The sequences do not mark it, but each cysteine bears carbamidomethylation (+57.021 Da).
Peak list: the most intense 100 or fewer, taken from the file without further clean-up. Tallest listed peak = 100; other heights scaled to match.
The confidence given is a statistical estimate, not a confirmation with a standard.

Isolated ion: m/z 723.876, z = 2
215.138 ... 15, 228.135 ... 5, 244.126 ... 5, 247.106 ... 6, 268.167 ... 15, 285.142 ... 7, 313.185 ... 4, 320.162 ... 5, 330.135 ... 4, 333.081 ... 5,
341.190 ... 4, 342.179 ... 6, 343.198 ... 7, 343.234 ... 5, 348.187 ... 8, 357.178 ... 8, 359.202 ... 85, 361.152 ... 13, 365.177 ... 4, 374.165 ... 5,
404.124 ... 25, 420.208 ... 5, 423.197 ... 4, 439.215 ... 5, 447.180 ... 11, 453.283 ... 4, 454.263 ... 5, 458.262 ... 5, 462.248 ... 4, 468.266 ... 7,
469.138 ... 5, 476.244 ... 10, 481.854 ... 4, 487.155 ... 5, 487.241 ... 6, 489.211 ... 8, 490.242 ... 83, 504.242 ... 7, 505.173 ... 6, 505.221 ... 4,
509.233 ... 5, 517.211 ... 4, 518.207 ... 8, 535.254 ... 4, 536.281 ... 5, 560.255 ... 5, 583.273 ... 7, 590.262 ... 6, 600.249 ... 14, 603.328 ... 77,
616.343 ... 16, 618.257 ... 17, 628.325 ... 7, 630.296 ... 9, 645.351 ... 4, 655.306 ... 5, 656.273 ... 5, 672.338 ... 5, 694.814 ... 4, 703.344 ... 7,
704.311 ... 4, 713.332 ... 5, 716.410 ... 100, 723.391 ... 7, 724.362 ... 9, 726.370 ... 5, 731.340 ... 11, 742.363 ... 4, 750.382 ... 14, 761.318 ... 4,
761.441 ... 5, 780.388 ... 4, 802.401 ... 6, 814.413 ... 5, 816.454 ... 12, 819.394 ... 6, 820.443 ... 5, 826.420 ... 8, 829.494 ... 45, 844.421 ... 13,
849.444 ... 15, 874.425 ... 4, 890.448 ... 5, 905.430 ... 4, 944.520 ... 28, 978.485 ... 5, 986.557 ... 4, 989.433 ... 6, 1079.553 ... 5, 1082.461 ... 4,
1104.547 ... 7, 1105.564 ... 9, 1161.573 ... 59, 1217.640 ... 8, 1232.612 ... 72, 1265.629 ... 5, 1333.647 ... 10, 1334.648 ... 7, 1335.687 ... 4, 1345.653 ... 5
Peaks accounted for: 359.202 y3 | 490.242 y4 | 603.328 y5 | 716.410 y6 | 829.494 y7 | 944.520 y8 | 1104.547 y9 | 1161.573 y10 | 1232.612 y11 | 1333.647 y12 | 215.138 b2 | 343.198 b4 | 618.257 b6 | 731.340 b7 | 844.421 b8 | 341.190 y3-H2O | 342.179 y3-NH3 | 268.167 b3-H2O | 600.249 b6-H2O | 713.332 b7-H2O | 826.420 b8-H2O | 590.262 a6 | 703.344 a7 | 404.124 int. AGCD | 1334.648 y12 13C
Hits:
#1 ITAGCDILLMPSR | 99%
PTMs: only the fixed ones
Formula: C61H107N17O19S2
Monoisotopic mass: 1445.7371 Da
Neutral mass: 1445.737 Da

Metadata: Material from Arabidopsis thaliana was analysed. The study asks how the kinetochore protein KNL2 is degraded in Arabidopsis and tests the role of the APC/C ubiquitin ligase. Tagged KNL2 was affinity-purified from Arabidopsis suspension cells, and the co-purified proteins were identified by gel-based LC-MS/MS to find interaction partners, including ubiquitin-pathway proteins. Sample details: extract: IgG bead affinity purification, in-gel tryptic digest. enzyme=trypsin. Mass spectrometer: maXis.